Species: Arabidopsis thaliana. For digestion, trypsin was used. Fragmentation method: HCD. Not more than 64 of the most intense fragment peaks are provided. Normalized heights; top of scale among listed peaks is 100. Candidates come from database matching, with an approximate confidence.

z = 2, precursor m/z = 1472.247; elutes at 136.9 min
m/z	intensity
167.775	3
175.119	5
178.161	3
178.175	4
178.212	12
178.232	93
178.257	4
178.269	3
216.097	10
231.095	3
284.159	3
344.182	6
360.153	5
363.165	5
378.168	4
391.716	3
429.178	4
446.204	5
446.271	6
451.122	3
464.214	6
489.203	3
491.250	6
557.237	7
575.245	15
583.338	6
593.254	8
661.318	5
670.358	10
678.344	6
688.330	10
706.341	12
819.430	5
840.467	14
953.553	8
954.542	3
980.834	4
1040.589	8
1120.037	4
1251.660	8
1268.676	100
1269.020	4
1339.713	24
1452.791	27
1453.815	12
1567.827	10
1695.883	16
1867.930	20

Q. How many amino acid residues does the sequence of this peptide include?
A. The peptide has 28 residues.

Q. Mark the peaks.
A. y1 175.119; y4 446.271; y6 670.358; y8 840.467; y9 953.553; y10 1040.589; y12 1268.676; y13 1339.713; y14 1452.791; y15 1567.827; y16 1695.883; y18 1867.930; b2 216.097; b3 363.165; b4 464.214; b5 593.254; b6 706.341; b7 819.430; y12-NH3 1251.660; b4-H2O 446.204; b5-H2O 575.245; b6-H2O 688.330; a6 678.344; int(TEL) 344.182; int(FTE-H2O) 360.153; int(FTE) 378.168; int(FTEL) 491.250

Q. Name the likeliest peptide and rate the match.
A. SQFTELISGLGDQDLAPMSLGLSHSLAR
Posterior probability: 99%